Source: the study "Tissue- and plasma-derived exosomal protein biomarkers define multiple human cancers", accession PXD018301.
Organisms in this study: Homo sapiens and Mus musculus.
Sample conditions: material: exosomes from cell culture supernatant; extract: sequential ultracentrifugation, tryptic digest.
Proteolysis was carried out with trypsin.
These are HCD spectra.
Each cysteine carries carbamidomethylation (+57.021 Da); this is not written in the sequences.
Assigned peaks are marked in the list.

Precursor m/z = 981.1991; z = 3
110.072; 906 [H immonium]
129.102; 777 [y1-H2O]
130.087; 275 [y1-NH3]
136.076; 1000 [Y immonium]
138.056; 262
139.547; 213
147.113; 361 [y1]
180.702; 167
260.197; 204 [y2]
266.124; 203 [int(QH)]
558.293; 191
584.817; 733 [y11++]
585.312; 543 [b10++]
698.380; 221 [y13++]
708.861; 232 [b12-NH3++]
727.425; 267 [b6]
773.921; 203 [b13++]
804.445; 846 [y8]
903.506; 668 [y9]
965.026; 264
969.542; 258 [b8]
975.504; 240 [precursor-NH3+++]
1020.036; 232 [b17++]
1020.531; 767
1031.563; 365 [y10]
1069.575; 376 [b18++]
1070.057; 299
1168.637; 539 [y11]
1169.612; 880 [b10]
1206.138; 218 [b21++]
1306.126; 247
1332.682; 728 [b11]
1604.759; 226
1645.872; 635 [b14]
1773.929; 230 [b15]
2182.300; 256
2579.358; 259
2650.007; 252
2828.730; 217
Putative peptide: RTWLGLLEEAYTLVQHQVSEGLSALK
Posterior probability: 99%
PTMs: none
Molecular formula: C133H213N35O40
Calculated mass: 2940.5709 Da
Matched intensity: 77%
Bond coverage: 13 of 25
Organism: Homo sapiens
Measured neutral mass: 2940.575 Da
Order not fixed by the main ion series: R1-L6, L7-E8, E9-A10, T12-L13, S19-G21, L22-A24